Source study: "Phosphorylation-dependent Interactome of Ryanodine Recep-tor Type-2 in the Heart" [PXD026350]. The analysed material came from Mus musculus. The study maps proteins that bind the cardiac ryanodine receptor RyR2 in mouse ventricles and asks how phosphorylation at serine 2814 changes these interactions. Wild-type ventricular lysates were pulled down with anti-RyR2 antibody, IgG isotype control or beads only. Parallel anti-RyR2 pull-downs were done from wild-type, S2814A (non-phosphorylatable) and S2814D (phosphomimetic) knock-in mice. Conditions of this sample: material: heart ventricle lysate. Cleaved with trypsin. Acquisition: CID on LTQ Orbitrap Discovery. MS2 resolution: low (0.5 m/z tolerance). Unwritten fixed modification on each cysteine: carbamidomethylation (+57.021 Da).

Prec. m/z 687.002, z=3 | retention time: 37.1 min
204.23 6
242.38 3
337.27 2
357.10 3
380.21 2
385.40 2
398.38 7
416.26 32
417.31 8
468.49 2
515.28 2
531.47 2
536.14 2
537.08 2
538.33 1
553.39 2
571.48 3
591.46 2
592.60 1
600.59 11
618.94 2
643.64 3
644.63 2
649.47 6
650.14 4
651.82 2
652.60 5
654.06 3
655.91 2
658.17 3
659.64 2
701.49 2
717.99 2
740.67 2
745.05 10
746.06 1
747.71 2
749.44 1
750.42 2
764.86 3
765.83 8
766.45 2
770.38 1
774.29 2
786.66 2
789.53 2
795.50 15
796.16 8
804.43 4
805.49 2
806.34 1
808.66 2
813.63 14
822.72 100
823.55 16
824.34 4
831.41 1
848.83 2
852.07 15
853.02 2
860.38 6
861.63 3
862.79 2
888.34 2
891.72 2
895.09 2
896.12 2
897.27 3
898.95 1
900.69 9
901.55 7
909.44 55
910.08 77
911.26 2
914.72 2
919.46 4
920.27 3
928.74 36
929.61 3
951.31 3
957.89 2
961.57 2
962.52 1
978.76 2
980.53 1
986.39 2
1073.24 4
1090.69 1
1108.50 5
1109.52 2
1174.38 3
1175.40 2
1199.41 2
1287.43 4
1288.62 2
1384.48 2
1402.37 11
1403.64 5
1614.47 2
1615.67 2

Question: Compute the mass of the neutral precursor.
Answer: Neutral mass: 2057.984 Da; formula: (m/z − 1.00728) × 3.

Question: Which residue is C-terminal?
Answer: K = lysine.

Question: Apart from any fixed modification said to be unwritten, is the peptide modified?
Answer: None.

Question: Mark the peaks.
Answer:
m/z 204.23: y2
m/z 416.26: y4
m/z 951.31: y8
m/z 600.59: y10++
m/z 745.05: y13++
m/z 795.50: y14++
m/z 852.07: y15++
m/z 909.44: y16++
m/z 242.38: b2
m/z 357.10: b3
m/z 571.48: b5
m/z 860.38: b8
m/z 1108.50: b10
m/z 618.94: b11++
m/z 764.86: b13++
m/z 822.72: b14++
m/z 928.74: b16++
m/z 900.69: y16-H2O++
m/z 813.63: b14-H2O++
m/z 417.31: y4 iso1
m/z 1109.52: b10 iso1

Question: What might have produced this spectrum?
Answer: LKDLTSSDTFKEYDPDGK, probability 99%

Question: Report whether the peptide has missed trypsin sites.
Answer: Missed cleavage count: 2; located after K2 and K11.